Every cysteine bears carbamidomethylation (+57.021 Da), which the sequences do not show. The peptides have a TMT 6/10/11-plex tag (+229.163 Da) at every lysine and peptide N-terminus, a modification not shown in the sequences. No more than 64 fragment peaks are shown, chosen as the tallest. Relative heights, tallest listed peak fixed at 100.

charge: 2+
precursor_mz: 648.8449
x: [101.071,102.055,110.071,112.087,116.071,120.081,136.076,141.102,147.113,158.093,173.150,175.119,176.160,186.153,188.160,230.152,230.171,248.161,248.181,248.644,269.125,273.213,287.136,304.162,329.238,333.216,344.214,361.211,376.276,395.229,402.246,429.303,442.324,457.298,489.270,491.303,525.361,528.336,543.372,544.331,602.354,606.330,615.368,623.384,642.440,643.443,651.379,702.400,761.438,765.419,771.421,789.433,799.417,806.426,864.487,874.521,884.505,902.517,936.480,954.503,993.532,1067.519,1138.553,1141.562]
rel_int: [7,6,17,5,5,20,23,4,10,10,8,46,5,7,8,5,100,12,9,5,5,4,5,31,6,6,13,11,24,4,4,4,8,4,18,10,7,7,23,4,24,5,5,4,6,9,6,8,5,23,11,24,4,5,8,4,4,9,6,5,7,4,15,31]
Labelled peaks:
m/z 175.119: y1+ +R
m/z 304.162: y2+ +E
m/z 936.480: y7+
m/z 361.211: b1+ +M
m/z 489.270: b2+ +Q
m/z 602.354: b3+ +L
m/z 765.419: b4+ +Y
m/z 864.487: b5+ +V
m/z 993.532: b6+ +E
m/z 158.093: y1-NH3+
m/z 287.136: y2-NH3+
m/z 333.216: a1+
m/z 101.071: imm. Q
m/z 102.055: imm. E
m/z 112.087: imm. R-NH3
m/z 136.076: imm. Y
m/z 230.171: cleaved tag
Leading candidate: MQLYVEER
P(correct): 0.99
Elemental formula: C54[13C]4H94N13[15N]O17S | Precursor error: +0.5 ppm | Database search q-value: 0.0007 | Order not fixed by the main ion series: none

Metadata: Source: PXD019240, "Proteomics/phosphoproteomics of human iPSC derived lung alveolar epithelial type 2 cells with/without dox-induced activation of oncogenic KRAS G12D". Organism of origin: Homo sapiens. The sample: strain: iPSC line with NKX2-1 GFP and SFTPC tdTomato reporters; material: iPSC-derived alveolar epithelial type 2 cells; genotype: doxycycline-inducible KRAS G12D in AAVS1; extract: whole proteome; tmt mix: doxycycline vs vehicle. Digestion protease: trypsin. Data acquired on Q Exactive HF-X. Multiply charged fragments may be listed at their singly charged m/z, since the data were charge-deconvoluted.